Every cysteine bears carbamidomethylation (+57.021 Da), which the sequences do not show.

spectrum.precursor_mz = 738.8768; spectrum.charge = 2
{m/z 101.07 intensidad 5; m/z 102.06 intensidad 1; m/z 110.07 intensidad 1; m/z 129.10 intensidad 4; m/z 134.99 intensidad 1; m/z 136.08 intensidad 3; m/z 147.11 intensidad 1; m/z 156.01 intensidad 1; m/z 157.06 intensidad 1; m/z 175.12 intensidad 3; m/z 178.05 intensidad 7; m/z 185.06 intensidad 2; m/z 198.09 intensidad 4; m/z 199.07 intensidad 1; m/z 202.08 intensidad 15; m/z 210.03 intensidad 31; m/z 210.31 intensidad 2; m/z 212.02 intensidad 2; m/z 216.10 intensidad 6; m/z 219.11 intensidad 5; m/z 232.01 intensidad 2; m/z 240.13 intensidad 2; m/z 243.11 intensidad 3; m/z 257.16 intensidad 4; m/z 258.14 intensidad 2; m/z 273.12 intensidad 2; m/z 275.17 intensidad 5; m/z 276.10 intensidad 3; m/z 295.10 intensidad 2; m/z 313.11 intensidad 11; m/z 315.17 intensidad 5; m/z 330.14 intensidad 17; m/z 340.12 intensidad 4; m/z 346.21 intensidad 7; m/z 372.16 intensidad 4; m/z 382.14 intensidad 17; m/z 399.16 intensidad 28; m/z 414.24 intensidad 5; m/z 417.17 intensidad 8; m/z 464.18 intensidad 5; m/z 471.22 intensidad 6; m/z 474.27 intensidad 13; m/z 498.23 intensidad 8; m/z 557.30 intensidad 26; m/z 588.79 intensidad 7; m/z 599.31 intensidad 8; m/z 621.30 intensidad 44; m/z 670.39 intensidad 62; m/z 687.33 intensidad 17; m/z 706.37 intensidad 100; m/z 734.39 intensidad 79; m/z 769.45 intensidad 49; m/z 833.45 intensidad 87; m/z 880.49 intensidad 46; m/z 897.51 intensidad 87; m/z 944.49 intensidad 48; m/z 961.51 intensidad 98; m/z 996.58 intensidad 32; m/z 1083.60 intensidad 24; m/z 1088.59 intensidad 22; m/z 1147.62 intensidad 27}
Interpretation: SNQSVQVIM[+15.9949]QAQK [almost certain, 99%]
Monoisotopic mass: 1475.7402 Da | Explained intensity: 71% | Backbone bonds with an ion: 11 of 12 | Residues the ladder does not order: S1-N2
Peak annotations:
101.07,immonium Q
129.10,y1-H2O
147.11,y1
185.06,b2-NH3
198.09,internal-QS-H2O
202.08,b2
216.10,internal-QS
243.11,internal-NQ
258.14,y2-NH3
275.17,y2
276.10,internal-M[+15.9949]Q
313.11,b3-NH3
315.17,internal-QSV
330.14,b3
346.21,y3
399.16,b4-H2O
414.24,internal-SVQV
417.17,b4
474.27,y4
498.23,b5-H2O
557.30,y5-CH4SO
621.30,y5
670.39,y6-CH4SO
734.39,y6
769.45,y7-CH4SO
833.45,y7
897.51,y8-CH4SO
944.49,y8-NH3
961.51,y8
996.58,y9-CH4SO
1147.62,y10

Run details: Source organism: Chlamydomonas reinhardtii. Recorded for this sample: material: isolated lipid droplets; treatment: nitrogen starvation; genotype: abhd1-2 knockout. Peptides were generated by digestion with trypsin. The instrument was Q Exactive HF.